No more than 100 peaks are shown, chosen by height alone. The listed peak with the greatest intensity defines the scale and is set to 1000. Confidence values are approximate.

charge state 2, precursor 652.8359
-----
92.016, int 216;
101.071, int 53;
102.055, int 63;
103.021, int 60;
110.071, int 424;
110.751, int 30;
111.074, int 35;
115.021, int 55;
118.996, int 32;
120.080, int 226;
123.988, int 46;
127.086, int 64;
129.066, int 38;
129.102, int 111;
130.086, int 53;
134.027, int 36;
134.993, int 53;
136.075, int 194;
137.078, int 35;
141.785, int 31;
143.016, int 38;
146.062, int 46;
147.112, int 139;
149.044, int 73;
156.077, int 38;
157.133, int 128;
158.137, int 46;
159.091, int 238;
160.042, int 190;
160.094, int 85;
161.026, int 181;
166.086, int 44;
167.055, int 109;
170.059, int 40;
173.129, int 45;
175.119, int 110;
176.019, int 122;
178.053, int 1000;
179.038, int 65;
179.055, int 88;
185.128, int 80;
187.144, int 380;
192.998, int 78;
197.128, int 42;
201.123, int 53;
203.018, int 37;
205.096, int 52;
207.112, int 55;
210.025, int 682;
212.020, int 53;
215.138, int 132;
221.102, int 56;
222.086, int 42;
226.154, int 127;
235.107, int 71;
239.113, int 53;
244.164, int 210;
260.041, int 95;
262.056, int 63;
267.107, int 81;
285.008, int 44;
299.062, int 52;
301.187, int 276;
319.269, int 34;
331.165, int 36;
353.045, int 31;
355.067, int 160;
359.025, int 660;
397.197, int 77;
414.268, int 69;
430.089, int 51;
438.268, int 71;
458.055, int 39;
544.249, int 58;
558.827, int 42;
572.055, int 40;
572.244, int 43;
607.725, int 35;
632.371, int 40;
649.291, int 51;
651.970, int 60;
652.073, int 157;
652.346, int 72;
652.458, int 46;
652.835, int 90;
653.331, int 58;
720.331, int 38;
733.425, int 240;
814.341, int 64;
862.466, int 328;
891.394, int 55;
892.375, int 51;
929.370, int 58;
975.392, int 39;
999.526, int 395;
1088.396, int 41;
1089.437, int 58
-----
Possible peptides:
1. FGTHETAFLGPK	high, 99%
Modified residues: none
Precursor mass error: +0.9 ppm
Matched intensity: 28%
Bonds covered: 9 of 11
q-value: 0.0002
Observed mass: 1303.657 Da
Specificity: one end was not made by the enzyme
Order not shown by the fragments: F1-G2, A7-F8
Ion assignments: E immonium 102.055, H immonium 110.071, H immonium M+1 111.074, F immonium 120.080, y1-H2O 129.102, y1-NH3 130.086, y1 147.112, b2 205.096, y2-H2O 226.154, y2 244.164, y3 301.187, y4 414.268, a5 544.249, b5 572.244, y6 632.371, precursor²⁺ 652.835, precursor²⁺ M+1 653.331, y7 733.425, y8 862.466, b8 891.394, y9 999.526

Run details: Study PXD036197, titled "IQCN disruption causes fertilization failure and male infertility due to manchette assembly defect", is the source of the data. The sample material stems from Mus musculus. The study examines how loss of the IQ-motif protein IQCN causes sperm head defects and fertilization failure. Calmodulin was immunoprecipitated from testes of wild-type and Iqcn knockout mice (two per group) and co-precipitated proteins were quantified label-free by LC-MS to find calmodulin-binding proteins altered by IQCN loss. Conditions of this sample: strain: C57BL/6J; material: testis; time: 8 weeks of age; extract: calmodulin immunoprecipitation eluate. Protein digestion was performed with trypsin. Acquisition instrument: Q Exactive HF. The peak lists were processed by MaxQuant, which moves fragments of known charge to their 1+ m/z.